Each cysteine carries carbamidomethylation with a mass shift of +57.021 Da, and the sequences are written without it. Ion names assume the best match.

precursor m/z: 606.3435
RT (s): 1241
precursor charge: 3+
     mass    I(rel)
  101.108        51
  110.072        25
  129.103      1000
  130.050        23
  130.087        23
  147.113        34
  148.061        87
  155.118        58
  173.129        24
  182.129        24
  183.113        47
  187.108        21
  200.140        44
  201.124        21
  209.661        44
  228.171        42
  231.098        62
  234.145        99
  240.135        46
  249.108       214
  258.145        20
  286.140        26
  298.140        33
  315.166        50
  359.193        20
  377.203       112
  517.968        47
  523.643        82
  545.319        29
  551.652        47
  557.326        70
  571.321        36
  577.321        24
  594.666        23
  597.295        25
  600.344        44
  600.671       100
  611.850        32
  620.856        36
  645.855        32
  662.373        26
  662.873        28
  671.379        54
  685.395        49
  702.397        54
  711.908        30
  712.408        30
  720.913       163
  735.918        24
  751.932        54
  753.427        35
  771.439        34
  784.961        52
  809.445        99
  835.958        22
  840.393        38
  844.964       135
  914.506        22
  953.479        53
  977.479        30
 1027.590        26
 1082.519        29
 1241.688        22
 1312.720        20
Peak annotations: [(148.061, "y1"), (249.108, "y2"), (377.203, "y3"), (577.321, "y5"), (645.855, "y12++"), (702.397, "y13++"), (751.932, "y14++"), (809.445, "y15++"), (844.964, "y16++"), (200.140, "b2"), (315.166, "b3"), (571.321, "b11++"), (620.856, "b12++"), (671.379, "b13++"), (720.913, "b14++"), (784.961, "b15++"), (130.050, "y1-H2O"), (231.098, "y2-H2O"), (359.193, "y3-H2O"), (835.958, "y16-H2O++"), (182.129, "b2-H2O"), (183.113, "b2-NH3"), (298.140, "b3-NH3"), (753.427, "b7-NH3"), (611.850, "b12-H2O++"), (662.373, "b13-H2O++"), (711.908, "b14-H2O++"), (101.108, "a1"), (600.344, "precursor-H2O+++"), (600.671, "precursor-NH3+++"), (173.129, "int IS-CO"), (201.124, "int IS"), (228.171, "int KV"), (286.140, "int ADV"), (662.873, "b13-H2O++ isotope"), (712.408, "b14-H2O++ isotope")]
Best hit: KADVISREGGKVTVKTE
Probability correct: 99%
PTMs: none
Theoretical neutral mass: 1816.0054 Da
Intensity explained: 49%
Backbone bonds with an ion: 11 of 16
Residues the ladder does not order: S6-K11

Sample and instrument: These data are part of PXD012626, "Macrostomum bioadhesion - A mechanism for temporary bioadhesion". Species sampled: Macrostomum lignano. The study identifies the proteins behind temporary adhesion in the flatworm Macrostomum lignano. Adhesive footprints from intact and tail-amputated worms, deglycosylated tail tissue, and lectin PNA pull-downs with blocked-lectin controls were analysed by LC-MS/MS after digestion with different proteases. Digestion was done with Lys-N. Instrument = Q Exactive; fragmentation = HCD.